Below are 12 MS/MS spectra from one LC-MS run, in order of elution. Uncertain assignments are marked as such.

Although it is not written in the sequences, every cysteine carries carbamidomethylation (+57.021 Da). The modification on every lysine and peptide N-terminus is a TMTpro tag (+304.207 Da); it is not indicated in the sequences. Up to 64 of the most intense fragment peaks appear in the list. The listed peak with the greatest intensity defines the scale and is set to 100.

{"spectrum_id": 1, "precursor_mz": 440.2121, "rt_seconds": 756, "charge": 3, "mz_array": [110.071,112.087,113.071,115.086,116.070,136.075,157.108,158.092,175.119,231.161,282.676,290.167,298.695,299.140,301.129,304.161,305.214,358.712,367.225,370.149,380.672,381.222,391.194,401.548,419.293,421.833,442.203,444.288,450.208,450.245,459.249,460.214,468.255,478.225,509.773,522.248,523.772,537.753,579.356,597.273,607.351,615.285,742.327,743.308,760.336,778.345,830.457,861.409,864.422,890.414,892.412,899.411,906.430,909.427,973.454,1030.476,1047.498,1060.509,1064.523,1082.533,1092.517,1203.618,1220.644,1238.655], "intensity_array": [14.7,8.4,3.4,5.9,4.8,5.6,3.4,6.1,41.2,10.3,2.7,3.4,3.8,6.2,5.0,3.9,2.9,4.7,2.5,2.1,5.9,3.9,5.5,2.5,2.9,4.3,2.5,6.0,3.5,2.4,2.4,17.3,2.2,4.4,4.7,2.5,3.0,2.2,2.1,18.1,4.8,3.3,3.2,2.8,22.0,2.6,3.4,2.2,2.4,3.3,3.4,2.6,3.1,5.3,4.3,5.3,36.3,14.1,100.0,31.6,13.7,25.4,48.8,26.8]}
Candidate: RYHS[+79.9663]SER - 0.98
Assignments: 110.071 immonium H, 112.087 immonium R-17, 136.075 immonium Y, 157.108 y(1)-18, 158.092 y(1)-17, 175.119 y(1), 231.161 b(1)^2+, 299.140 y(5)-98^2+, 304.161 y(2), 305.214 whole tag, 380.672 y(6)-98^2+, 381.222 b(3)^2+, 391.194 y(3), 459.249 b(5)-98^2+, 460.214 y(4)-98, 523.772 b(6)-98^2+, 597.273 y(5)-98, 607.351 b(2)-17, 760.336 y(6)-98, 830.457 b(4)-98

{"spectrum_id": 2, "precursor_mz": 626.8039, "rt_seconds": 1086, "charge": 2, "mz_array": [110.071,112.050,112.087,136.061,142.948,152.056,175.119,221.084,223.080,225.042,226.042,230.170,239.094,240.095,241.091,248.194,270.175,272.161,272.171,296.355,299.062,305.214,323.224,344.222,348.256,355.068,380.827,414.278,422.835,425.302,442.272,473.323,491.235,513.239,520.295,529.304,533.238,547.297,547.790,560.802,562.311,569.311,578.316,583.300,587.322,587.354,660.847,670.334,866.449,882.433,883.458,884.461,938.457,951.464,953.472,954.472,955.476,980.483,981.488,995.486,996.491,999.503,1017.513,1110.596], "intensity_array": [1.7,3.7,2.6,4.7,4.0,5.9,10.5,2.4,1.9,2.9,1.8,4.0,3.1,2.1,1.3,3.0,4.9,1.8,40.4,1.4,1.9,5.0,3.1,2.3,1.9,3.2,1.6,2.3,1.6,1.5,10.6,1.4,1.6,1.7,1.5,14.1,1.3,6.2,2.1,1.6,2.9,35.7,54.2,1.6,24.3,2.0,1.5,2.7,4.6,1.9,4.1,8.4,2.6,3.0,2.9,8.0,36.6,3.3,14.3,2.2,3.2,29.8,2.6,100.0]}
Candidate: HSPSTS[+79.9663]PR - 0.80 / HSPS[+79.9663]TSPR - 0.10
Assignments under the best match: 110.071 immonium H, 112.087 immonium R-17, 175.119 y(1), 272.171 y(2), 305.214 whole tag, 414.278 a(1), 442.272 b(1), 529.304 b(2), 883.458 b(6)-98

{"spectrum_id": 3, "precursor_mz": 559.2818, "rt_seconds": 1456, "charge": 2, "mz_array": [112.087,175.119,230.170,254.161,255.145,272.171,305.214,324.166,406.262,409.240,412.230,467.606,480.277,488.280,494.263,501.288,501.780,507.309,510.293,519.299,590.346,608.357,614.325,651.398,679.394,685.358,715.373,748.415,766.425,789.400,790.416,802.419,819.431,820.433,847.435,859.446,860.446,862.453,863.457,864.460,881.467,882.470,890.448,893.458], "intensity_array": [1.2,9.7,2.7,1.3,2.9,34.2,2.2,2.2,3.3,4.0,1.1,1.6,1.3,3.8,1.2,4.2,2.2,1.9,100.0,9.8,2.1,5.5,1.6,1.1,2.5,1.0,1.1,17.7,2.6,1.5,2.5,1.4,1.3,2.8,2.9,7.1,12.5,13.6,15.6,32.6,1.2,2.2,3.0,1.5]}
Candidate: TTTAS[+79.9663]PR - 0.99
Assignments: 112.087 immonium R-17, 175.119 y(1), 254.161 y(2)-18, 255.145 y(2)-17, 272.171 y(2), 305.214 whole tag, 406.262 b(1), 412.230 y(4)-98, 507.309 b(2), 510.293 precursor-98^2+, 590.346 b(3)-18, 608.357 b(3), 614.325 y(6)-98, 651.398 a(4), 679.394 b(4), 748.415 b(5)-98

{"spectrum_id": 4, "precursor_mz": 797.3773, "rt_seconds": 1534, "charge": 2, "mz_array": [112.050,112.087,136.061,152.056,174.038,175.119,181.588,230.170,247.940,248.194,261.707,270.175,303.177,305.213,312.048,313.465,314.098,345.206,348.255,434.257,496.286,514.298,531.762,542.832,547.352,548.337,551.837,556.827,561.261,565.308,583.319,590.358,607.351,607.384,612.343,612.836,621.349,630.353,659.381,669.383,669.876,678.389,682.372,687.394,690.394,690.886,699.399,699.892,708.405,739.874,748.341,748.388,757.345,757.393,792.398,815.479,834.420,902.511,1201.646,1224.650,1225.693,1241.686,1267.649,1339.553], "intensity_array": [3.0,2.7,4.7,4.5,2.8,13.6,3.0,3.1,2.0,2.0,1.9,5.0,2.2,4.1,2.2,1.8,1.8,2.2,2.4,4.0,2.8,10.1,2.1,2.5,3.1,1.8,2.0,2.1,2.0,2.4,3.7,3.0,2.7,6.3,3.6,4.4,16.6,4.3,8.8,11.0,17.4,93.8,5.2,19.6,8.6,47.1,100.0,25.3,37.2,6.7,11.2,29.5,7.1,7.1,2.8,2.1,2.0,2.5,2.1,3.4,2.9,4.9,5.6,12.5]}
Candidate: ERS[+79.9663]RS[+79.9663]PIER - 0.90
Assignments: 112.087 immonium R-17, 175.119 y(1), 305.213 whole tag, 434.257 b(1), 496.286 y(4)-18, 514.298 y(4), 531.762 y(8)-98^2+, 583.319 y(5)-98, 590.358 b(2), 659.381 b(3)-98, 748.388 precursor-98^2+, 815.479 b(4)-98

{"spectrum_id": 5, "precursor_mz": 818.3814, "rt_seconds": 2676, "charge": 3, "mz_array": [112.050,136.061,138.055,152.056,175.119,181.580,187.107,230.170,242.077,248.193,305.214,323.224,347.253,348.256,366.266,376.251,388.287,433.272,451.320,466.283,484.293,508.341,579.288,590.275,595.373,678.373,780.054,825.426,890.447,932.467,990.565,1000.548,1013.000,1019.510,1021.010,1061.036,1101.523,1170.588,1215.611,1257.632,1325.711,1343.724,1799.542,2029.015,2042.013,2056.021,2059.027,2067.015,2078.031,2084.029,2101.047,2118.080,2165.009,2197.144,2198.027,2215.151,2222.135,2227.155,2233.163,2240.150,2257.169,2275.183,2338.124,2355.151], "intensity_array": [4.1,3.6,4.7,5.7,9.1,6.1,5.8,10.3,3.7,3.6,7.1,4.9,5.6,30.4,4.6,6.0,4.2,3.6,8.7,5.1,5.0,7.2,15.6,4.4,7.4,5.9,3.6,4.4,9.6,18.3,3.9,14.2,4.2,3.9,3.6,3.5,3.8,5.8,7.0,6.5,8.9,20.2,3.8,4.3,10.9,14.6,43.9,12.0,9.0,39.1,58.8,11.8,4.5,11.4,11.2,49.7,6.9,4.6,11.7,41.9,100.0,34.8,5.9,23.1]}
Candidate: AASSGPRS[+79.9663]PLDQRS[+79.9663]PYGSR - 0.85
Assignments: 175.119 y(1), 305.214 whole tag, 348.256 a(1), 376.251 b(1), 579.288 y(5), 678.373 b(5), 932.467 y(8)-98, 1000.548 b(8)-98, 1257.632 y(11)-98, 1325.711 b(11)-98

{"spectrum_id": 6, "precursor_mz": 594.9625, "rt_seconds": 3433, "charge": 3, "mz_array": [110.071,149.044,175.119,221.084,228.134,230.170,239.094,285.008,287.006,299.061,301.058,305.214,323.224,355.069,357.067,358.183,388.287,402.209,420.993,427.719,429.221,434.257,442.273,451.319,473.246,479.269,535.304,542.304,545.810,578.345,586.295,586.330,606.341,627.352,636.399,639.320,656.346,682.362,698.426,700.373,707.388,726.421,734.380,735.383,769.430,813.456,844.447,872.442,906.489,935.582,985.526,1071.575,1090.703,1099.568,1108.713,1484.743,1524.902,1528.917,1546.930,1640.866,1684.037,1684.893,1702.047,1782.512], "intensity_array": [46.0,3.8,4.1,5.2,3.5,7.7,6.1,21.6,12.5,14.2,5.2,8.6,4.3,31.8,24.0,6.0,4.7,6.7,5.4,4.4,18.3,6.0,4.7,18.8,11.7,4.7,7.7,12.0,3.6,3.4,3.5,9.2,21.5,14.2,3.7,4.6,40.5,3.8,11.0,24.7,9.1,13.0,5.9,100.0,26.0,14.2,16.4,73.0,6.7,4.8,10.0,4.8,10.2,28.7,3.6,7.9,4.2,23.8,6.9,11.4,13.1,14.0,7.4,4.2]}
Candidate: ETAEHLNLAGTS[+79.9663]R - 0.65 / ETAEHLNLAGT[+79.9663]SR - 0.35
Assignments under the best match: 110.071 immonium H, 175.119 y(1), 228.134 internal-LN, 305.214 whole tag, 402.209 y(4)-98, 427.719 b(5)-18^2+, 434.257 b(1), 473.246 y(5)-98, 535.304 b(2), 578.345 a(3), 586.330 y(6)-98, 606.341 b(3), 700.373 y(7)-98, 707.388 a(4), 735.383 b(4), 813.456 y(8)-98, 844.447 a(5), 872.442 b(5), 985.526 b(6), 1071.575 a(7), 1099.568 b(7)

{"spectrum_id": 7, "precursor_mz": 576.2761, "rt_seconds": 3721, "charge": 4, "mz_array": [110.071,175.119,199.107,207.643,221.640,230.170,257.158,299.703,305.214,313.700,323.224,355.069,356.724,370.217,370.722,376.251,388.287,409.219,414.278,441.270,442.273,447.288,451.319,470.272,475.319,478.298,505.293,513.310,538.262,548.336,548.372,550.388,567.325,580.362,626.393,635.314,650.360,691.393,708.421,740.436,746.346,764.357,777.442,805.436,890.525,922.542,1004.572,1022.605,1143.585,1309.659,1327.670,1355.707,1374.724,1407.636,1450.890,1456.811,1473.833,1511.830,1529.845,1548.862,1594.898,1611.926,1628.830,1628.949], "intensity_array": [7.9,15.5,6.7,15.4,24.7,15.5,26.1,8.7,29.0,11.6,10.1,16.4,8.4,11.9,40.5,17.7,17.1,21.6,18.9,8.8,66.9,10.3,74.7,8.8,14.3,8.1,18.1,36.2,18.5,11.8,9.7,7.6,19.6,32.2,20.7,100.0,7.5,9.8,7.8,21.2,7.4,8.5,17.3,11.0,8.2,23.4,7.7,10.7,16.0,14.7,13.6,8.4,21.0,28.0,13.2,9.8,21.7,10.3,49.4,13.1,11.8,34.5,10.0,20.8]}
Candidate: HPS[+79.9663]YRSEPSLEPESFR - 0.50 / HPSYRS[+79.9663]EPSLEPESFR - 0.25 / HPSYRSEPS[+79.9663]LEPESFR - 0.20
Assignments under the best match: 110.071 immonium H, 175.119 y(1), 221.640 b(1)^2+, 305.214 whole tag, 409.219 y(3), 414.278 a(1), 442.273 b(1), 538.262 y(4), 635.314 y(5), 746.346 y(6)-18, 764.357 y(6), 1143.585 b(7)-98, 1327.670 b(9)-98, 1407.636 b(9)-18

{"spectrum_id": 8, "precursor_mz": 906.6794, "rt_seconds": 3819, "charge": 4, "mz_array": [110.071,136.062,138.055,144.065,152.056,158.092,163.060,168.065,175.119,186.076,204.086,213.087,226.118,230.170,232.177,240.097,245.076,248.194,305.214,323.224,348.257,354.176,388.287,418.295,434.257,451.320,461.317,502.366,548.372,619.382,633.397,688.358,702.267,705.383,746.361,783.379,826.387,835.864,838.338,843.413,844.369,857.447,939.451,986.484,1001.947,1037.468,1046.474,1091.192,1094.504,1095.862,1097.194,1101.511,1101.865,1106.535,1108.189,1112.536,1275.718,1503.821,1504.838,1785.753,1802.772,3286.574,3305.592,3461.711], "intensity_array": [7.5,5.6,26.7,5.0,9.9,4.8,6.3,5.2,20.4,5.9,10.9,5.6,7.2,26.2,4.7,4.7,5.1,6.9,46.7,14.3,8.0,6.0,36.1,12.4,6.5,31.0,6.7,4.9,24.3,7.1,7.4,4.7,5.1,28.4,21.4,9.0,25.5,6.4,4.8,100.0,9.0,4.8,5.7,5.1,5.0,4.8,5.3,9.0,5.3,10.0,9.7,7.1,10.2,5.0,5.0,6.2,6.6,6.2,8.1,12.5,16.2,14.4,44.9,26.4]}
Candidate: REDSM[+15.9949]EDRGEEDDS[+79.9663]LAIKPPQQMSR - 0.75 / REDS[+79.9663]M[+15.9949]EDRGEEDDSLAIKPPQQMSR - 0.15
Assignments under the best match: 158.092 y(1)-17, 175.119 y(1), 305.214 whole tag, 354.176 internal-PQQ, 461.317 b(1), 688.358 b(3)-17, 705.383 b(3), 746.361 y(6), 826.387 y(7)-17, 843.413 y(7), 939.451 b(5), 1275.718 y(8)

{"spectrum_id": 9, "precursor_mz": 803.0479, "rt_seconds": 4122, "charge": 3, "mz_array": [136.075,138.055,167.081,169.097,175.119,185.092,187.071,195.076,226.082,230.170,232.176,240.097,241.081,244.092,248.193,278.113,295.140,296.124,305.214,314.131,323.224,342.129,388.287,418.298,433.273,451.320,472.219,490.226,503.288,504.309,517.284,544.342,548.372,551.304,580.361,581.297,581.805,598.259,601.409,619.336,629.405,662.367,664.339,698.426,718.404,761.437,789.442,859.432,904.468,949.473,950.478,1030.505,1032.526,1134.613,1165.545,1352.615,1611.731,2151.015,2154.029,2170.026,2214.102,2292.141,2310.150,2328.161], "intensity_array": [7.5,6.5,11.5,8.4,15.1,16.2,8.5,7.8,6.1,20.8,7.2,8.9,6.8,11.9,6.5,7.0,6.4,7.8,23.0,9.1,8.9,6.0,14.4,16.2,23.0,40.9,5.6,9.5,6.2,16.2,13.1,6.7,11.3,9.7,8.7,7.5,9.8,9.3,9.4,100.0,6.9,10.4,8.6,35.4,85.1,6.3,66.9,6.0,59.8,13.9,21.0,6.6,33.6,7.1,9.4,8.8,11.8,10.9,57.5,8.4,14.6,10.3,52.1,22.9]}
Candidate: RPAS[+79.9663]PYGETDGEVAMVTSR - 0.55 / RPASPYGET[+79.9663]DGEVAMVTSR - 0.25 / RPASPY[+79.9663]GETDGEVAMVTSR - 0.10
Assignments under the best match: 136.075 immonium Y, 175.119 y(1), 305.214 whole tag, 601.409 a(3), 629.405 b(3), 664.339 y(6), 698.426 b(4)-98, 949.473 y(9), 1165.545 y(11), 1611.731 y(15)

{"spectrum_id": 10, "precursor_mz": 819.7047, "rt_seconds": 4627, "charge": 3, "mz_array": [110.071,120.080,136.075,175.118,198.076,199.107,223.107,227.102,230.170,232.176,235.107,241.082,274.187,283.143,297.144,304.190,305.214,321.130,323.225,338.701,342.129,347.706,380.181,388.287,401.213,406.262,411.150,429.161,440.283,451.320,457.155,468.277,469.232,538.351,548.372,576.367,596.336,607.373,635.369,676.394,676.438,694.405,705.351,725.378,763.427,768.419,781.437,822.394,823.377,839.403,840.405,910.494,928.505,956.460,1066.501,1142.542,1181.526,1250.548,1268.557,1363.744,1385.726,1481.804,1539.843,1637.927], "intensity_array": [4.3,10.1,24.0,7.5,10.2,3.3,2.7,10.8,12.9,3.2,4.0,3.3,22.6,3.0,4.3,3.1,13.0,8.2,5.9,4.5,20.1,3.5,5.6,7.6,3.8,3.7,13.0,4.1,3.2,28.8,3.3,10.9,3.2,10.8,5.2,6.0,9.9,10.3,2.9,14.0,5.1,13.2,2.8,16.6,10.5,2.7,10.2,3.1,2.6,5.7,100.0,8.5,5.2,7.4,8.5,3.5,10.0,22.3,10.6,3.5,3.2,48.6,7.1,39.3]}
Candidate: YQEDPEDSYFSSS[+79.9663]SK - 0.95
Assignments: 120.080 immonium F, 136.075 immonium Y, 199.107 internal-PE-28, 227.102 internal-PE, 235.107 internal-FS, 304.190 y(3)-98^2+, 305.214 whole tag, 342.129 internal-EDP, 347.706 y(4)-98^2+, 429.161 internal-PEDS, 440.283 a(1), 451.320 y(1), 457.155 internal-DPED, 468.277 b(1), 538.351 y(2), 596.336 b(2), 607.373 y(3)-98, 694.405 y(4)-98, 705.351 y(3), 725.378 b(3), 781.437 y(5)-98, 822.394 b(4)-18, 823.377 b(4)-17, 840.405 b(4), 928.505 y(6)-98, 1066.501 b(6), 1181.526 b(7), 1250.548 b(8)-18, 1268.557 b(8)

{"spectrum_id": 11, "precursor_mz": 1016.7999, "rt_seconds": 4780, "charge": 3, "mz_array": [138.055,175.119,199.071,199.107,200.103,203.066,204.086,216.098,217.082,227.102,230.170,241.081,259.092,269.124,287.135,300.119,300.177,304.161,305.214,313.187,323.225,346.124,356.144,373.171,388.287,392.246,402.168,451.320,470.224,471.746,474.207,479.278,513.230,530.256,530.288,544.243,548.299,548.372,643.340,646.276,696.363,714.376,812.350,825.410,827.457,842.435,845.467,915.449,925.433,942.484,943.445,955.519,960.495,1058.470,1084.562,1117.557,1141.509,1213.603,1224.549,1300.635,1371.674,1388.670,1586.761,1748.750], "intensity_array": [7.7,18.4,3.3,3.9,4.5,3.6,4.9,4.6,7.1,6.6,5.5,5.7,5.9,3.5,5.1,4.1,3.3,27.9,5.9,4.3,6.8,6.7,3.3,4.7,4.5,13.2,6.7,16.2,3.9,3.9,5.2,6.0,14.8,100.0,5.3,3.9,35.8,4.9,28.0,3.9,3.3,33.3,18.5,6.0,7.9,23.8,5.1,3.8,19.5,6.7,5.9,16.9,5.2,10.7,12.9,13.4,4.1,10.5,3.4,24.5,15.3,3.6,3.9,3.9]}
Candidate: SSS[+79.9663]PSIDTTSDSQASEEIQALPEER - 0.98
Assignments: 175.119 y(1), 199.071 internal-DT-18, 199.107 internal-PE-28, 200.103 internal-QA, 203.066 internal-SD, 216.098 internal-SQ, 217.082 internal-DT, 227.102 internal-PE, 241.081 internal-EE-18, 259.092 internal-EE, 287.135 y(2)-17, 304.161 y(2), 305.214 whole tag, 313.187 internal-IQA, 346.124 internal-SEE, 356.144 internal-PEE, 392.246 b(1), 479.278 b(2), 513.230 y(4)-17, 530.256 y(4), 548.299 b(3)-98, 643.340 y(5), 646.276 b(3), 696.363 y(6)-18, 714.376 y(6), 812.350 b(5)-18, 825.410 y(7)-17, 842.435 y(7), 845.467 b(6)-98, 915.449 a(6), 925.433 b(6)-18, 943.445 b(6), 955.519 y(8), 960.495 b(7)-98, 1058.470 b(7), 1084.562 y(9), 1141.509 b(8)-18, 1213.603 y(10), 1300.635 y(11), 1371.674 y(12), 1586.761 y(14), 1748.750 b(14)

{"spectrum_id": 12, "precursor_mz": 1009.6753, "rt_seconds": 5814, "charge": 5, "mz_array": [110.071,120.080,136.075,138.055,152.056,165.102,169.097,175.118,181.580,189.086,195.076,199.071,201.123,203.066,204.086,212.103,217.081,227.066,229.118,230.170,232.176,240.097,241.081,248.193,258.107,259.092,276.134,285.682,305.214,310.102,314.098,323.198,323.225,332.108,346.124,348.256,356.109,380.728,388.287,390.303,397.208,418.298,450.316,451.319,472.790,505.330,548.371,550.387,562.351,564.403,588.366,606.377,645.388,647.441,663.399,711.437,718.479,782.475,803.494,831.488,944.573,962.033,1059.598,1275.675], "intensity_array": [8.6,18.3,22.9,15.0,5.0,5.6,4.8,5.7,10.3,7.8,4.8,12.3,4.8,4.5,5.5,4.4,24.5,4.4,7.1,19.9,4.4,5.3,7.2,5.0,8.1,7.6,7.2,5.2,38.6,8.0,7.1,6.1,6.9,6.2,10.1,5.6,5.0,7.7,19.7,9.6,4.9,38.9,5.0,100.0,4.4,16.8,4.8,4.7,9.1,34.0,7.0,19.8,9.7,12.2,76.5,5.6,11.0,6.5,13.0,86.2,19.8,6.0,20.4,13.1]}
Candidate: LSTGPALDSEYSEEFQEDDTQSEKEQDAVET[+79.9663]DAM[+15.9949]IK - 0.35 / LSTGPALDSEYS[+79.9663]EEFQEDDTQSEKEQDAVETDAM[+15.9949]IK - 0.20 / LSTGPALDSEYSEEFQEDDTQS[+79.9663]EKEQDAVETDAM[+15.9949]IK - 0.15 / LSTGPALDSEYSEEFQEDDT[+79.9663]QSEKEQDAVETDAM[+15.9949]IK - 0.10
Assignments under the best match: 120.080 immonium F, 136.075 immonium Y, 169.097 internal-PA, 189.086 internal-ST, 199.071 internal-SE-18, 201.123 internal-LD-28, 203.066 internal-DS, 217.081 internal-SE, 229.118 internal-LD, 240.097 internal-QE-18, 241.081 internal-EE-18, 258.107 internal-QE, 259.092 internal-EE, 276.134 internal-FQ, 305.214 whole tag, 314.098 internal-DSE-18, 332.108 internal-DSE, 346.124 internal-SEE, 390.303 a(1), 397.208 internal-PALD, 418.298 b(1), 451.319 y(1), 505.330 b(2), 562.351 internal-EK, 564.403 y(2), 588.366 b(3)-18, 606.377 b(3), 645.388 b(4)-18, 647.441 y(3)-64, 663.399 b(4), 711.437 y(3), 718.479 y(4)-64, 782.475 y(4), 803.494 a(6), 831.488 b(6), 944.573 b(7), 1059.598 b(8), 1275.675 b(10)

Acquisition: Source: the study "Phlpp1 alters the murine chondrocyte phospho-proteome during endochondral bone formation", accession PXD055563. The sample is from Mus musculus. Recorded for this sample: material: chondrocytes; extract: phosphopeptide enriched (Fe-NTA); fraction: 11. Peptides were produced with trypsin as the protease. Instrument: Orbitrap Fusion Lumos.